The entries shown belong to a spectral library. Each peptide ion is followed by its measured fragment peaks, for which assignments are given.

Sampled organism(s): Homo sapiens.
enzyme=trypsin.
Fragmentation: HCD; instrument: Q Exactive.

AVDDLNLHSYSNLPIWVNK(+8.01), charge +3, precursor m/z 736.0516
101.071  4.3, 104.053  7.8
110.072  9.3 imm(H), 120.081  5.9
130.065  4.9, 131.118  18.5
136.076  16.6 imm(Y), 137.104  3.7
137.117  12.5 y(1)-H2O, 143.118  100.0 a(2)
155.127  8.6 y(1), 159.092  18.1 imm(W)
171.113  32.2 b(2), 173.129  3.7
181.098  2.8, 181.140  4.0
183.149  9.7, 191.081  2.8
200.140  2.7, 201.106  4.1
201.124  3.5, 203.118  3.6
208.098  3.9, 211.145  9.7
214.155  4.1, 225.123  12.8
227.176  2.9, 228.134  8.8
234.133  4.1, 242.150  42.1
249.160  6.6, 252.143  5.2 y(2)-NH3
261.165  4.0, 267.117  9.4
269.170  22.7 y(2), 277.154  4.8
278.192  25.2, 286.140  4.2 b(3)
295.111  8.7, 327.175  2.7
344.146  3.5 internal DDL, 355.234  5.7
368.238  13.2 y(3), 382.732  8.2 y(6)²⁺
391.199  5.1, 391.277  4.3
397.224  10.7 internal PIW, 400.196  3.0 internal WVN
401.171  3.6 b(4), 409.155  4.6
458.192  5.7 internal DDLN, 465.178  4.3
474.238  5.8 b(9)-H2O²⁺, 496.290  4.5 y(8)²⁺
546.305  2.8, 554.320  17.7 y(4)
571.269  4.1, 573.219  2.6
575.292  6.3, 632.334  3.6
668.385  3.8, 669.869  15.4
680.334  4.0, 702.316  4.0
708.331  6.6, 725.404  28.0
733.381  4.1 y(12)²⁺, 733.888  4.5 y(12)²⁺ 13C
764.455  39.8 y(6), 773.381  3.0
785.428  21.8, 795.364  4.2
821.405  4.6, 838.492  21.0
860.515  3.9 y(7)-NH3, 877.517  2.6
898.510  7.1, 958.414  3.0
981.553  3.2, 1001.548  12.3
1010.007  4.3 y(17)-NH3²⁺, 1017.504  4.1 b(18)-H2O²⁺
1018.524  14.9 y(17)²⁺, 1045.446  3.1
1061.568  3.6, 1078.599  3.2
1115.593  21.1, 1141.478  3.1
1159.499  6.6, 1175.605  4.0
1228.679  24.9, 1229.680  30.1
1241.682  16.3 y(10), 1272.595  10.6
1273.577  5.4, 1328.713  9.5 y(11)
1329.681  6.0, 1465.773  5.2 y(12)
1466.744  3.2, 1482.706  5.5
Conf.: 0.99

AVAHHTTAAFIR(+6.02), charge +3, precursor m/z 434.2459
102.504  1.8, 107.968  1.9
110.072  41.3 imm(H), 120.081  10.0 imm(F)
129.103  3.1, 130.087  1.4
136.087  3.1, 143.118  100.0 a(2)
145.098  1.9 internal TA-CO, 157.117  1.4
164.113  2.7 y(1)-NH3, 166.061  4.7
166.098  1.9, 171.113  24.6 b(2)
173.093  1.9 internal TA, 175.108  2.5
181.109  9.7 internal AH-CO, 181.139  18.4 y(1)
191.119  2.3 internal AF-CO, 192.077  10.6
193.108  1.4, 195.088  1.6
202.109  1.4, 208.954  1.7
209.084  1.6, 209.104  40.1 internal AH
210.951  3.2, 219.113  1.5 internal AF
221.104  3.3 internal HT-H2O, 221.150  1.8 y(3)²⁺
233.165  3.1 internal FI-CO, 239.114  6.8 internal HT
247.132  2.4 internal HH-CO, 258.099  3.2
261.160  1.7 internal FI, 265.628  1.4
275.125  8.9 internal HH, 277.197  6.0 y(2)-NH3
290.153  2.7, 294.224  6.0 y(2)
295.165  1.7, 300.156  1.3 b(6)-H2O²⁺
303.122  1.9, 308.172  4.6 internal VAH
309.163  2.3 b(6)²⁺, 311.126  1.5
314.135  1.5, 328.151  10.7
337.673  1.6, 341.677  1.8
346.162  9.3 internal AHH, 350.680  6.1 b(7)-H2O²⁺
378.215  2.2, 379.209  2.1 b(4)
395.207  1.4 b(8)²⁺, 417.240  1.9
424.266  3.2 y(3)-NH3, 430.747  2.8
441.293  15.1 y(3), 443.755  2.6
445.232  1.5 internal VAHH, 447.213  2.6 internal AHHT
452.759  20.5 y(8)-H2O²⁺, 461.765  19.2 y(8)²⁺
482.310  2.2, 488.278  3.9
512.253  1.4, 512.330  21.2 y(4)
512.778  1.7, 516.264  3.2 b(5)
517.275  1.9, 521.290  8.4 y(9)-H2O²⁺
530.302  6.7, 530.793  3.9
534.792  1.5, 535.293  1.8
539.289  2.8, 547.797  2.2
548.295  10.5, 549.291  1.4
556.809  6.2 y(10)-H2O²⁺, 565.811  9.4 y(10)²⁺
582.359  1.4, 583.276  1.7
583.366  24.2 y(5), 601.294  1.3
606.343  1.5 y(11)-H2O²⁺, 615.344  1.8 y(11)²⁺
629.307  1.5, 666.402  2.4 y(6)-H2O
684.415  22.5 y(6), 741.435  1.3
767.447  2.5 y(7)-H2O, 785.462  32.7 y(7)
795.441  3.6, 860.466  1.7
878.493  1.7, 904.508  9.4 y(8)-H2O
922.522  32.8 y(8), 924.517  1.6
Conf.: 0.99

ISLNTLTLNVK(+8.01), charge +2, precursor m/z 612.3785
101.072  12.0, 104.053  6.0
104.561  7.0, 110.072  37.4
120.081  41.2, 129.102  10.9
130.065  6.0, 130.087  7.4
134.994  9.1, 136.076  84.6
137.104  12.2, 137.117  16.7 y(1)-H2O
143.118  8.1, 147.113  14.4
155.128  42.3 y(1), 156.077  11.9
157.098  7.6, 157.134  7.9
159.092  12.3, 167.020  12.8
169.133  7.2, 171.113  13.5
171.150  15.4, 173.129  100.0 a(2)
181.140  13.1, 183.113  23.0 b(2)-H2O
183.149  7.8, 184.518  6.3
185.128  5.7, 186.125  6.2 internal NV-CO
199.181  9.5, 200.139  10.8 internal LN-CO
201.124  88.1 b(2), 205.823  6.2
211.107  7.1, 211.145  6.9
212.104  8.3, 214.117  8.8 internal NV
215.140  10.1 internal TL, 216.098  21.0 internal NT
228.135  31.9 internal LN, 230.113  9.3
233.770  5.8, 247.897  6.4
248.162  7.4, 251.102  21.9
251.125  8.2, 254.195  10.8 y(2)
265.120  12.6, 283.145  9.3
291.800  5.5, 296.197  21.0 b(3)-H2O
299.060  7.5, 311.171  11.4 internal LNT-H2O
315.166  10.7 internal SLN, 315.623  5.9
329.182  26.3 internal LNT, 351.211  12.4 y(3)-NH3
355.069  19.2, 357.068  15.4
359.258  6.5, 368.238  34.3 y(3)
380.196  7.2, 383.230  6.8
390.250  7.7, 398.201  6.9
400.255  7.3, 430.230  10.2 internal NTLT
442.268  7.4 internal LNTL, 446.770  19.3 y(8)-H2O²⁺
473.744  10.7, 481.325  32.3 y(4)
494.797  9.5, 497.378  8.5
497.455  7.7, 503.315  9.7 y(9)-H2O²⁺
503.809  9.4 y(9)-NH3²⁺, 504.293  6.8
513.248  6.0, 525.305  7.1
546.827  8.0 y(10)-H2O²⁺, 582.291  7.1
582.372  67.2 y(5), 599.323  13.7
695.456  48.3 y(6), 796.505  66.1 y(7)
797.498  17.1, 885.458  10.1
892.527  15.2 y(8)-H2O, 893.509  22.4
910.546  94.1 y(8), 985.477  9.4
1006.601  13.3 y(9)-NH3, 1023.626  37.4 y(9)
1066.597  10.1, 1093.631  22.6 y(10)-NH3
1110.667  56.6 y(10), 1111.653  24.8
Conf.: 0.99

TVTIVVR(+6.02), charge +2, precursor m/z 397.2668
101.071  7.6, 104.054  6.7
120.081  8.0, 128.107  6.8
129.103  8.3, 133.406  3.8
136.076  11.7, 143.119  5.6
159.407  2.9, 173.129  100.0 a(2)
181.139  17.7 y(1), 187.145  9.6 internal TI-CO
199.182  6.6, 201.124  19.6 b(2)
209.079  3.8, 215.140  4.9 internal TI
263.181  3.2 y(2)-NH3, 302.170  3.8 b(3)
314.208  7.5 internal VTI, 315.171  4.2
379.277  14.0 y(3), 492.359  11.9 y(4)
566.336  5.8, 567.321  7.8
593.410  83.8 y(5), 798.319  5.4
Conf.: 0.98

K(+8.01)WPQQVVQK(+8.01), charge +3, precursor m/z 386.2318
101.072  64.3 imm(Q), 110.072  50.2
115.088  22.2, 117.102  18.9
119.566  11.9, 120.081  47.6
129.102  16.0, 137.104  25.2
137.117  100.0 y(1)-H2O, 143.118  22.7
145.122  42.3, 153.371  12.9
155.127  64.3 y(1), 157.134  39.3
159.092  21.7 imm(W), 166.062  26.8
171.149  16.8, 181.140  25.4
183.114  15.5, 196.631  15.6
199.182  13.3, 209.104  18.2
211.109  18.7, 226.120  48.6
251.150  27.2, 257.247  20.5
265.175  30.4 y(2)-H2O, 266.159  55.6 y(2)-NH3
274.658  32.6 b(4)²⁺, 283.185  37.3 y(2)
285.134  76.6, 306.170  44.9 b(2)-NH3
307.863  14.1, 323.196  26.5 b(2)
327.079  24.7, 337.150  22.4
357.878  16.0, 369.122  15.2
375.244  53.2, 382.254  78.7 y(3)
420.248  27.4 b(3), 437.277  35.8
481.323  40.7 y(4), 487.326  16.2
488.332  61.8, 497.210  14.1
542.489  13.8, 548.303  18.7 b(4)
587.352  23.9, 592.355  23.9 y(5)-NH3
676.350  16.2
Conf.: 0.99

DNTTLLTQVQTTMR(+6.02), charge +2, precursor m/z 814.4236
101.072  4.7 imm(Q), 107.837  5.0
110.072  4.4, 120.082  5.4
136.077  7.2, 137.117  4.1
155.127  6.4, 169.134  13.8
170.058  3.9, 174.151  7.3
181.140  16.5 y(1), 185.093  9.2
197.130  8.8 internal TL-H2O, 202.083  5.6 a(2)
210.088  9.2, 212.105  4.2
213.051  8.7 b(2)-NH3, 215.141  4.1 internal TL
226.119  4.6, 228.099  21.7
228.136  9.6 internal QV, 230.079  26.3 b(2)
242.151  10.1, 243.110  3.9
246.109  6.4, 281.126  4.5
285.124  5.5, 285.156  12.2
298.177  9.7, 299.135  15.3
311.175  4.1 internal TQV-H2O, 312.180  8.7 y(2)
313.115  13.3 b(3)-H2O, 313.149  5.0
329.185  4.1 internal TQV, 331.126  14.1 b(3)
334.178  4.7, 353.109  5.2
353.220  4.7, 356.194  5.0 internal QVQ
370.136  5.2, 396.151  30.3
397.135  7.7, 398.246  7.4
413.228  6.6 y(3), 414.165  35.3 b(4)-H2O
415.161  6.9, 417.261  7.6
432.175  4.8 b(4), 439.231  4.2
467.225  7.1, 481.240  4.1
482.225  4.7, 499.258  4.2
509.235  11.5, 510.223  4.6
514.276  13.2 y(4), 527.248  24.3 b(5)-H2O
545.258  5.0 b(5), 547.285  4.2
561.300  5.0, 580.309  5.3
584.374  10.3, 625.314  4.5 y(5)-NH3
642.335  30.3 y(5), 655.874  9.2
656.371  10.2, 658.336  7.5 b(6)
665.369  10.7, 666.384  4.6
702.379  7.3, 710.393  20.5
720.432  5.8, 725.451  9.6
741.406  27.4 y(6), 742.397  8.9
757.366  5.0, 764.428  4.4
823.474  10.1, 852.421  6.0
869.463  35.1 y(7), 953.494  5.0 y(8)-NH3
970.512  100.0 y(8), 1052.557  4.4
1057.598  5.9, 1065.584  7.5 y(9)-H2O
1082.574  5.0, 1083.595  87.0 y(9)
1109.599  13.7, 1114.616  22.6
1131.940  4.4, 1158.657  16.3
1178.663  4.6 y(10)-H2O, 1196.674  34.7 y(10)
1213.686  4.7, 1297.703  10.7
1298.714  10.9, 1310.747  37.4
1312.723  5.9, 1585.562  4.2
Conf.: 0.99